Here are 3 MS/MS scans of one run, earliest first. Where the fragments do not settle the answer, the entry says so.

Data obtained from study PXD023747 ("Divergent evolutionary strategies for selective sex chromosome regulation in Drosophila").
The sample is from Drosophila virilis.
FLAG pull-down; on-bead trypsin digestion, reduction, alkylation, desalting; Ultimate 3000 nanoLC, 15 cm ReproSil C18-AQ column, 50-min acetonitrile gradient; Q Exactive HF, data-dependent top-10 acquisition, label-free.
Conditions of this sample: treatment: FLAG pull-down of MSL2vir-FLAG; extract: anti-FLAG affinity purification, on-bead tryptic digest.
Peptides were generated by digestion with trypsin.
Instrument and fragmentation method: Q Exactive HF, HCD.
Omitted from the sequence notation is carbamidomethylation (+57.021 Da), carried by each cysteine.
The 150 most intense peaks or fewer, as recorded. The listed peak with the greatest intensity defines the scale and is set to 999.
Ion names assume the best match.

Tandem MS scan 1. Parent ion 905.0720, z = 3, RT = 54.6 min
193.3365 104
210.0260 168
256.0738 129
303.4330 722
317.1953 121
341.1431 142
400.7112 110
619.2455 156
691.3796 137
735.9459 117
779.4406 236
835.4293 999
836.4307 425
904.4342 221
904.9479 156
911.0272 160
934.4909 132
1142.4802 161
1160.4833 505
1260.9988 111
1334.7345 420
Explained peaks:
y3 317.20
y7 691.38
y9 835.43
y10 934.49
b11 1160.48
b11-H2O 1142.48
y9 13C 836.43
Proposed peptide: AASGELDHYESPGADYDVGSSSSLAAR picked at isotope +1
Conf.: tentative, 60%
Measured neutral mass: 2712.194 Da (M+1 peak)

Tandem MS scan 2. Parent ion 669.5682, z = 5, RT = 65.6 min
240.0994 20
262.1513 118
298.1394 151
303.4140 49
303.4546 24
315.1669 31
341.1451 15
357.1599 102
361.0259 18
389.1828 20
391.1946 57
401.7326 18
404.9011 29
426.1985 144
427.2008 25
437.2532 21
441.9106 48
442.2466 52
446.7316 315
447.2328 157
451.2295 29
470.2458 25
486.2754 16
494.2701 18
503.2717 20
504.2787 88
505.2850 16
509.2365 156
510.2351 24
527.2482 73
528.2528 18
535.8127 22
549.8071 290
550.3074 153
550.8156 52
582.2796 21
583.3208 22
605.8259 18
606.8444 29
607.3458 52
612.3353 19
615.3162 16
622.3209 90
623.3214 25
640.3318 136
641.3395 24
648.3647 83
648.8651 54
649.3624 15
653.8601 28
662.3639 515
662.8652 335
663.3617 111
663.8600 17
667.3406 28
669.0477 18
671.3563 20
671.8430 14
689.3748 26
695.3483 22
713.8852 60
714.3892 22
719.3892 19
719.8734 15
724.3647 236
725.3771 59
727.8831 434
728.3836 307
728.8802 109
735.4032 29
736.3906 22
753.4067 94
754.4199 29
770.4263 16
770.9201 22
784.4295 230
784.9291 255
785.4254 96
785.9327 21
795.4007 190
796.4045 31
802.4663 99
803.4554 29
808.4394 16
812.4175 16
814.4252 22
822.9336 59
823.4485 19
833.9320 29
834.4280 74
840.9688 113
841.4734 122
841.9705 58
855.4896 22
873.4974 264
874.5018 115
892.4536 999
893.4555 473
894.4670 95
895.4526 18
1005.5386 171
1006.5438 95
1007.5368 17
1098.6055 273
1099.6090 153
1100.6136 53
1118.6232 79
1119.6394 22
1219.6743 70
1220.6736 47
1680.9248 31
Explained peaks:
y2 262.15
y3 391.19
y4 504.28
y5 667.34
y6 724.36
y7 795.40
y8 892.45
y8^2 446.73
y9 1005.54
y9^2 503.27
y10 1118.62
y11 1219.67
b6 689.37
b7 802.47
b7^2 401.73
b8 873.50
b8^2 437.25
b10 1098.61
b10^2 549.81
b12^2 662.36
b12^3 441.91
b13^2 727.88
b14^2 784.43
b15 1680.92
b15^2 840.97
y9-H2O^2 494.27
b8-H2O 855.49
PQM internal 357.16
PAGY internal 389.18
PQPQ internal 451.23
PQML internal 470.25
QMLI internal 486.28
b12^3 13C 442.25
y8^2 13C 447.23
y4 13C 505.29
b10^2 13C 550.31
b12^2 13C 662.87
b12^2 13C2 663.36
b12^2 13C3 663.86
b13^2 13C 728.38
b13^2 13C2 728.88
b14^2 13C 784.93
b14^2 13C2 785.43
b14^2 13C3 785.93
y7 13C 796.40
b15^2 13C 841.47
b15^2 13C2 841.97
b8 13C 874.50
y8 13C 893.46
y9 13C 1006.54
b10 13C 1099.61
b10 13C2 1100.61
y11 13C 1220.67
Proposed peptide: ILTHSHIAPQPQMLIP[Oxidation]AEQTLLPAGYIESR picked at isotope +3
Conf.: good, 85%
Elemental formula: C150H242N40O44S
Bonds covered: 18 of 29
Measured neutral mass: 3342.805 Da (M+3 peak)

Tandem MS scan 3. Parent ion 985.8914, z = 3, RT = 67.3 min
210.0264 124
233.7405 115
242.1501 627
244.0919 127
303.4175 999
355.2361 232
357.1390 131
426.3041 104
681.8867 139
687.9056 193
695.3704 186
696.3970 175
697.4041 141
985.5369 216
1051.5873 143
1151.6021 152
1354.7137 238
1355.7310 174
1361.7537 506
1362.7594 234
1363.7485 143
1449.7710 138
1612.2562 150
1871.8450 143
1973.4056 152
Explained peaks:
y6 695.37
y10 1151.60
y12 1361.75
b2 242.15
b3 355.24
b6 696.40
b6 13C 697.40
y12 13C 1362.76
Proposed peptide: IQIVNQNKPIAATISPLQNTISNISFK picked at isotope +3
Conf.: tentative, 55%
Measured neutral mass: 2954.652 Da (M+3 peak)